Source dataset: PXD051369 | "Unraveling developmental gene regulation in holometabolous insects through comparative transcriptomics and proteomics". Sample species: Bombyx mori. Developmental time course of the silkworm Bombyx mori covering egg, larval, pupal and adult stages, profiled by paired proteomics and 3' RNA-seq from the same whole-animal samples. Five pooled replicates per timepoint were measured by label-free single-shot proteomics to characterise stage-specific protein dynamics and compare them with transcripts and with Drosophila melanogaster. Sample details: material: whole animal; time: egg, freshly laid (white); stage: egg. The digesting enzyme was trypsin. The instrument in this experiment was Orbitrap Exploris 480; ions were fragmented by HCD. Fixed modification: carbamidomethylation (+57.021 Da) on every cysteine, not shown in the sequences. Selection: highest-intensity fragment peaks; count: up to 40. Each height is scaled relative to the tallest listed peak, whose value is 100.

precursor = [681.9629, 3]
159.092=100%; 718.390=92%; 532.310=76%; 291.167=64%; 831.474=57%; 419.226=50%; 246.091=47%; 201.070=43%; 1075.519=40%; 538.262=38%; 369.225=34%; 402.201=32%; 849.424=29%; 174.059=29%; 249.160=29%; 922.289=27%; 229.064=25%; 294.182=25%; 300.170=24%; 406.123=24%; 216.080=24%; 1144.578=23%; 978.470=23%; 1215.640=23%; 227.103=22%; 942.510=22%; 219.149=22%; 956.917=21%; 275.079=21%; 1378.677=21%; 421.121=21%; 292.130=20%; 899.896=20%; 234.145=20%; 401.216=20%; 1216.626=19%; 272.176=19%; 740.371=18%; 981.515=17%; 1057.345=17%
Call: no confident match
Measured neutral mass: 2042.867 Da